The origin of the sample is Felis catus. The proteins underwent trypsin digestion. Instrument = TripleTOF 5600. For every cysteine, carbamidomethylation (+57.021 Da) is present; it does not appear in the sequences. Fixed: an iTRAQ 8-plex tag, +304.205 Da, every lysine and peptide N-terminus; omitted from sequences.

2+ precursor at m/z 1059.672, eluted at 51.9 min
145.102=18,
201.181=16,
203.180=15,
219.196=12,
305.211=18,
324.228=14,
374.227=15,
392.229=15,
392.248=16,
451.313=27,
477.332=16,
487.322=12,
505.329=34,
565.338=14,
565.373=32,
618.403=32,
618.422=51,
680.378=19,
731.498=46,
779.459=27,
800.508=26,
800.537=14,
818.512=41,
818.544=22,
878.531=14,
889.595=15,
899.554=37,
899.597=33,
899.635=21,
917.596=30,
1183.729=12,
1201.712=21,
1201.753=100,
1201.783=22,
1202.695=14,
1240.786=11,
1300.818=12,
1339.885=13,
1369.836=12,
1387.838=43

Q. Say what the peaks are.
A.
451.313 y1
680.378 y3
779.459 y4
878.531 y5
1201.753 y8
1300.818 y9
1387.838 y10
392.248 b1
505.329 b2
618.403 b3
731.498 b4
818.544 b5
917.596 b6
1339.885 b10
1183.729 y8-H2O
1369.836 y10-H2O
487.322 b2-H2O
800.508 b5-H2O
899.597 b6-H2O
477.332 a2
324.228 internal-PLL
305.211 intact tag

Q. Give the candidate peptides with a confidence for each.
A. SILLSVPLLVVDNK
Estimated confidence: 99%